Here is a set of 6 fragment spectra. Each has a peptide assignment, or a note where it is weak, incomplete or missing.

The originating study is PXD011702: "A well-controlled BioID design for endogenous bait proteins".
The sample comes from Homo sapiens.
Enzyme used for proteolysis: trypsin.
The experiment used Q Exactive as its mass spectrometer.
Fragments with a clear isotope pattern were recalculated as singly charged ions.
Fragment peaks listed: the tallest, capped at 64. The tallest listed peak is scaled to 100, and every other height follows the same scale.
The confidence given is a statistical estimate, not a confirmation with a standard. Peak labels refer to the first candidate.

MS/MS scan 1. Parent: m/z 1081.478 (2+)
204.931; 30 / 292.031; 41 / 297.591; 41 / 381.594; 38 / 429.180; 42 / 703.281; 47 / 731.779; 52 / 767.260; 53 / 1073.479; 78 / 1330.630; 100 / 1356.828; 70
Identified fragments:
- 1073.48: y9+
- 1330.63: y12+ +TGV
- 703.28: b7+
Best hit: EQSSEAAETGVSENEENPVR
How sure: 60%
Observed mass: 2160.941 Da

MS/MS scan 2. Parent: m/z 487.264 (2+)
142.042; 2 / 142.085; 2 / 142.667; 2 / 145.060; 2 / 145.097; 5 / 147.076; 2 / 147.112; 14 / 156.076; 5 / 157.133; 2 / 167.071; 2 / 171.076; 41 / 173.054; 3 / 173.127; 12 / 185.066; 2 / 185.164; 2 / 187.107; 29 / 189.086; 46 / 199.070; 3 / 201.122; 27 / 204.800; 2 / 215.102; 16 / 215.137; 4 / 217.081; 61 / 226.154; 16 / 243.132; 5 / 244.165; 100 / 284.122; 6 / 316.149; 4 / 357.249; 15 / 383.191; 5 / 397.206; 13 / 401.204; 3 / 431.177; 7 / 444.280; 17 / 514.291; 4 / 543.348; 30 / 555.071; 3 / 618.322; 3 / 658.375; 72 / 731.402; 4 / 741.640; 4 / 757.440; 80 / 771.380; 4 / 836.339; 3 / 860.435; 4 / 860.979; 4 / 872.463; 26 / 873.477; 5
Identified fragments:
- 147.11: y1+ +K
- 244.17: y2+ +P
- 357.25: y3+ +L
- 444.28: y4+ +S
- 543.35: y5+ +V
- 658.38: y6+ +D
- 757.44: y7+ +V
- 872.46: y8+ +D
- 217.08: b2+ +TD
- 316.15: b3+ +V
- 431.18: b4+ +D
- 226.15: y2-H2O+
- 199.07: b2-H2O+
- 189.09: a2+
- 173.13: int. SL-CO
- 187.11: int. VS
- 201.12: int. SL
- 215.10: int. DV
- 401.20: int. VDVS
Best hit: TDVDVSLPK
How sure: 99%
Bonds covered: 8 of 8; Species: Homo sapiens; Observed mass: 972.513 Da; Residues whose order the peaks leave open: none

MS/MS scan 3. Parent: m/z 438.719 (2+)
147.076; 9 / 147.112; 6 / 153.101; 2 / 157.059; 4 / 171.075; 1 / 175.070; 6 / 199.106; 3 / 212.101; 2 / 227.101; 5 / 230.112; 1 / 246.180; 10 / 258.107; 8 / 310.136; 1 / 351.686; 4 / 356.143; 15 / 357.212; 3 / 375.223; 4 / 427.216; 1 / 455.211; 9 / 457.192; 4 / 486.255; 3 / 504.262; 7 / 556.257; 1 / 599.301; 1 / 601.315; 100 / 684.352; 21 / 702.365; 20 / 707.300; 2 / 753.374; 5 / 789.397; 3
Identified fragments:
- 147.11: y1+ +K
- 246.18: y2+ +V
- 375.22: y3+ +E
- 504.26: y4+ +E
- 601.32: y5+ +P
- 702.37: y6+ +T
- 351.69: y6++
- 789.40: y7+ +S
- 175.07: b2+ +SS
- 357.21: y3-H2O+
- 486.26: y4-H2O+
- 684.35: y6-H2O+
- 157.06: b2-H2O+
- 258.11: b3-H2O+
- 147.08: a2+
- 199.11: int. TP
- 227.10: int. PE
- 356.14: int. PEE
- 455.21: int. PEEV
- 457.19: int. TPEE
Best hit: SSTPEEVK
How sure: 99%
Bonds covered: 7 of 7; Species: Homo sapiens; Observed mass: 875.423 Da; Residues whose order the peaks leave open: none

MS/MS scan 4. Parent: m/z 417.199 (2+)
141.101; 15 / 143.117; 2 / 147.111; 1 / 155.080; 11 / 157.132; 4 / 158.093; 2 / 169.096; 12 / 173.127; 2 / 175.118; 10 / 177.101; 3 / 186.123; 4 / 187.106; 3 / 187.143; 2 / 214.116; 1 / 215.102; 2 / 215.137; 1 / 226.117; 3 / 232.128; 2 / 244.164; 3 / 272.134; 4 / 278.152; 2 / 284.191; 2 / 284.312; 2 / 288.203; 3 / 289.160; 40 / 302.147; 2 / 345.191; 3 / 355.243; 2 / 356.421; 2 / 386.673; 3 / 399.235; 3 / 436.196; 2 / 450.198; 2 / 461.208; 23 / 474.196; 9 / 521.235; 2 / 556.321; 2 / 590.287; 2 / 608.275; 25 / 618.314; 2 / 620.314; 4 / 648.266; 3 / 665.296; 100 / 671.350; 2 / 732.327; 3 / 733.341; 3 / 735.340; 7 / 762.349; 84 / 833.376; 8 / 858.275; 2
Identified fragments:
- 175.12: y1+ +R
- 289.16: y2+ +N
- 461.21: y4+ +GD
- 608.28: y5+ +F
- 665.30: y6+ +G
- 762.35: y7+ +P
- 169.10: b2+ +AP
- 226.12: b3+ +G
- 158.09: y1-NH3+
- 272.13: y2-NH3+
- 648.27: y6-NH3+
- 141.10: a2+
- 155.08: int. PG
- 302.15: int. PGF
- 474.20: int. PGFGD
Best hit: APGFGDNR
How sure: 99%
Bonds covered: 6 of 7; Species: Homo sapiens; Observed mass: 832.383 Da; Residues whose order the peaks leave open: G5-D6

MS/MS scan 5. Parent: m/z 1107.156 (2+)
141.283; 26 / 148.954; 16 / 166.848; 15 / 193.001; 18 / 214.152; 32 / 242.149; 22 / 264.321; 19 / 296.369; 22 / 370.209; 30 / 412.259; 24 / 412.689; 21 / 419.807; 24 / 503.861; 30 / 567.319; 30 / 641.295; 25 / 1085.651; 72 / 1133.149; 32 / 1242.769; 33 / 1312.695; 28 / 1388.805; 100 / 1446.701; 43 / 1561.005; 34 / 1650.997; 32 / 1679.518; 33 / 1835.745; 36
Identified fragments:
- 1085.65: y10+
- 1388.81: y13+ +FGV
- 242.15: b2+ +QI
- 370.21: b3+ +Q
- 567.32: b5-NH3+
- 214.15: a2+
Best hit: QIQITQLFGVPVVVALNVFK
How sure: 60%
Observed mass: 2212.297 Da

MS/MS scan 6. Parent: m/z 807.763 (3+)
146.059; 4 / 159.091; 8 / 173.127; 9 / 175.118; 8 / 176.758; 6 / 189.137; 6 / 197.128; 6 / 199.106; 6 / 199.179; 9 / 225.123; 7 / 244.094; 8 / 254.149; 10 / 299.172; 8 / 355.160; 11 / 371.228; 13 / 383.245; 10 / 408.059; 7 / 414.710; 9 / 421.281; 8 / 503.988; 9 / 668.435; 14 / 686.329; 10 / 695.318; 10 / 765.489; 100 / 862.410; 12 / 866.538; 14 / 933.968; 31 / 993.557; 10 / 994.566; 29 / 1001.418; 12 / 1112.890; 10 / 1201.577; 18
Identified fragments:
- 668.44: y6+
- 765.49: y7+ +P
- 383.25: y7++
- 866.54: y8+ +T
- 933.97: y17++
- 371.23: b4+
- 254.15: b3-H2O+
- 199.11: int. TP
- 355.16: int. PEQ
- 421.28: int. PPLL
Best hit: ASLVALPEQTASEEETPPPLLTK
How sure: 60%
Observed mass: 2420.267 Da